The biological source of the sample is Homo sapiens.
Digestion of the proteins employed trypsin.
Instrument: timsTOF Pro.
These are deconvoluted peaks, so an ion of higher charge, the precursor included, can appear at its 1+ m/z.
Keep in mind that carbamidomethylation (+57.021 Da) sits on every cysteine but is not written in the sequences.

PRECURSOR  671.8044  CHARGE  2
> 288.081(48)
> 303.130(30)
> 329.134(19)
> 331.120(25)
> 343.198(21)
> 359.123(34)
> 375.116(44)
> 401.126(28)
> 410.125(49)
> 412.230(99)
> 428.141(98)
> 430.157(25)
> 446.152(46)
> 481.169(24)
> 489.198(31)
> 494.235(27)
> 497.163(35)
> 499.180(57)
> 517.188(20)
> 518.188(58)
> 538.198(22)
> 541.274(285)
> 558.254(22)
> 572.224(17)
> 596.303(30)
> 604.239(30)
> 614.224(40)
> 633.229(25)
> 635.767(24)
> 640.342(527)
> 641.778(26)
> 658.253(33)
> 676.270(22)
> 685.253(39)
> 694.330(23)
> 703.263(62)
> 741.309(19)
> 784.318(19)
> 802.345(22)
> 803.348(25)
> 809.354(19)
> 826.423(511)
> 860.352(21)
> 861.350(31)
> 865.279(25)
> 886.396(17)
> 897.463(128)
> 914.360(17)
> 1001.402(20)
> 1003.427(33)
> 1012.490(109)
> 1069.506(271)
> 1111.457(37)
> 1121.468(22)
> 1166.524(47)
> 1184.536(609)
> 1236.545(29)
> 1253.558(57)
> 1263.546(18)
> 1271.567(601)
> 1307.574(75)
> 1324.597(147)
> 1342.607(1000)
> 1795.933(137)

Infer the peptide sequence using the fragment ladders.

The neutral mass is 1341.594 Da for the 2+ precursor at m/z 671.8044.

y ions in order from the C-terminus, measured from water plus a proton (19.018):
y? 412.230: +393.212 = a stretch that the mass alone does not identify
y? 541.274: +129.044 = E
y? 640.342: +99.068 = V
y? 826.423: +186.081 = W
y? 897.463: +71.040 = A
y? 1012.490: +115.027 = D
y? 1069.506: +57.016 = G
y? 1184.536: +115.030 = maybe D
y? 1271.567: +87.031 = S
Intact peptide (MH+) less the final y ion: 71.03 = A

Series: b; read from: N-terminus; start: a proton (1.007):
b? 446.152: +445.145 = a stretch that the mass alone does not identify
b? 517.188: +71.036 = A
b? 703.263: +186.075 = W
b? 802.345: +99.082 = V

Partial sequence: AS{115.030}GDAWVE{393.212}.

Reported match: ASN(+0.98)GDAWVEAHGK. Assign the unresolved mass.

Gap 115.030 -> N(+0.98) (115.027)
Gap 393.212 -> AHGK (393.212)
Peptide mass: 1341.595 Da (calculated).

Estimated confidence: almost certain, 99%
Peak identities: p (1342.61), y11 (1184.54), y12 (1271.57), y6 (640.34), y7 (826.42), y5 (541.27), y10 (1069.51), y8 (897.46), y9 (1012.49), y4 (412.23), b5-H2O (428.14), b7 (703.26), y12-H2O (1253.56), b6-H2O (499.18), int(N(+0.98)GD) (288.08), y11-H2O (1166.52), b5 (446.15), int(SN(+0.98)GD) (375.12), b7-H2O (685.25), int(N(+0.98)GDA) (359.12), a6 (489.20), b11-H2O (1121.47), b8 (802.35), b6 (517.19), b8-H2O (784.32), b9-NH3 (914.36)